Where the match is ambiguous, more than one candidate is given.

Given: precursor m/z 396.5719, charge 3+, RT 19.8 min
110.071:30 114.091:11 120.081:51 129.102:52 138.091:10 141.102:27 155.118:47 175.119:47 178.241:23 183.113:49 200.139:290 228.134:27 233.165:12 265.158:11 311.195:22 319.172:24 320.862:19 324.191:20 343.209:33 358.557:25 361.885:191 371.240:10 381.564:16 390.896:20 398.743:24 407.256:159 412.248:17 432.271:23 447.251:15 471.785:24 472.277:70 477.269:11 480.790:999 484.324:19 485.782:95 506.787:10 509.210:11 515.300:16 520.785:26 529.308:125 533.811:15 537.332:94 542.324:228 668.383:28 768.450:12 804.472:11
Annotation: 175.119 = y1+ +R, 319.172 = y3+ +GS, 529.308 = y5+ +PL, 265.158 = y5++, 343.209 = y6++ +R, 407.256 = y7++ +K, 480.790 = y8++ +F, 320.862 = y8+++, 537.332 = y9++ +I, 358.557 = y9+++, 228.134 = b2+ +NI, 668.383 = y6-NH3+, 398.743 = y7-NH3++, 471.785 = y8-H2O++, 472.277 = y8-NH3++, 200.139 = a2+, 390.896 = prec-NH3+++, 432.271 = internal FKR, 120.081 = F immonium
Peptide call: NIFKRPLGSR
How sure: 0.99
Not ruled out: none
Mods: none | Calculated monoisotopic mass: 1186.6935 Da | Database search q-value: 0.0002 | Protein: Collagen alpha-3(VI) chain (COL6A3, P12111) | Observed mass: 1186.694 Da | Residues whose order the peaks leave open: P6-L7, G8-S9

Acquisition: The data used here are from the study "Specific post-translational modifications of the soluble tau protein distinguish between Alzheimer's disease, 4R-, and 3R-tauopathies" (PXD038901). Organism(s): Homo sapiens. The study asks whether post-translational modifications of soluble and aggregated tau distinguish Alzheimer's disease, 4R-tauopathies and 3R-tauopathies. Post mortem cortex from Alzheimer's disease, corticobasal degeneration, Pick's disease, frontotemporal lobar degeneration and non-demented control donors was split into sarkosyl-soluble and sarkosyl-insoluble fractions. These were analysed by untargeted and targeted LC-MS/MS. The sample: material: post mortem brain cortex. For digestion, trypsin was used. Instrument: Orbitrap Fusion Lumos, HCD.